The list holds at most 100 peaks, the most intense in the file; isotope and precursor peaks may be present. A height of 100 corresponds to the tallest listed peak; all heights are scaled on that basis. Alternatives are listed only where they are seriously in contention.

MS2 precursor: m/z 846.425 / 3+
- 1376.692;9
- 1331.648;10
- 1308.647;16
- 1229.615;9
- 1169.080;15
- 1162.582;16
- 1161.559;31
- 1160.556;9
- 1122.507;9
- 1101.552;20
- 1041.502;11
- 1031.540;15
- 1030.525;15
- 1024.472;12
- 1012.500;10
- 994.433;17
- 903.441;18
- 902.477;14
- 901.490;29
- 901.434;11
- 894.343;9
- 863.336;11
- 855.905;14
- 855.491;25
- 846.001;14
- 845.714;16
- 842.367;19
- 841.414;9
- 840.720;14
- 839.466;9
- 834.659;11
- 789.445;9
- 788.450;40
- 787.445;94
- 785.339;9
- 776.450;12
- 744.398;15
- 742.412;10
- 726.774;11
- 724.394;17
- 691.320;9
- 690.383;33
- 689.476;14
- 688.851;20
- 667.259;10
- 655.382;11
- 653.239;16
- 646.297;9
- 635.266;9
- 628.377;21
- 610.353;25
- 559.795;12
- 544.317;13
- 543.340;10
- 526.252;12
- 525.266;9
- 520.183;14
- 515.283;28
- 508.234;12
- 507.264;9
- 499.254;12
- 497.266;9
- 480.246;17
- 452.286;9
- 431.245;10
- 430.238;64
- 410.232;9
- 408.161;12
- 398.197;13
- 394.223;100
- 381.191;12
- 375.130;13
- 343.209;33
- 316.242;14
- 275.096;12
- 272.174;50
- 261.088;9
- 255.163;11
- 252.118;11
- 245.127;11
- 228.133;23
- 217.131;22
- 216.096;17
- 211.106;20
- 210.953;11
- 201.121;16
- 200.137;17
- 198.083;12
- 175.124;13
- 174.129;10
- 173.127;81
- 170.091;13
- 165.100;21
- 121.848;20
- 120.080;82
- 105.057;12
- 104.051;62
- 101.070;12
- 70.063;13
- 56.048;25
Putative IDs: {"SLSQVLNLMDQFMENPFLSAPR": "almost certain, 99%"}
Modified residues: none
Theoretical neutral mass: 2536.2454 Da
Intensity explained: 61%
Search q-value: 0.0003
Order not fixed by the main ion series: S1-L2, S3-V5, M9-D10, F17-L18, P21-R22
Identified fragments: 272.174 y2; 343.209 y3; 430.238 y4; 690.383 y6; 787.445 y7; 394.223 y7++; 901.490 y8; 1030.525 y9; 1161.559 y10; 1308.647 y11; 1169.080 y20++; 201.121 b2; 515.283 b5; 628.377 b6; 742.412 b7; 855.491 b8; 1101.552 b10; 1229.615 b11; 1376.692 b12; 1012.500 y9-H2O; 507.264 y9-NH3++; 646.297 y11-NH3++; 1160.556 y20-NH3++; 398.197 b4-H2O; 497.266 b5-H2O; 610.353 b6-H2O; 724.394 b7-H2O; 173.127 a2; 200.137 int. QV-CO; 216.096 int. SQ; 217.131 int. PF-CO; 228.133 int. QV; 245.127 int. PF; 261.088 int. ME; 375.130 int. MDQ; 408.161 int. FME; 70.063 Imm-P; 101.070 Imm-Q; 104.051 Imm-M; 120.080 Imm-F; 174.129 a2 13C; 431.245 y4 13C; 788.450 y7 13C

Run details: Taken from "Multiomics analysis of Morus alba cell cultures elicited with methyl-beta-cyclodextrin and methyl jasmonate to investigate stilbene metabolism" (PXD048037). Organism(s): Morus alba. Enzyme: trypsin. Setup: 6550 iFunnel Q-TOF LC/MS, CID.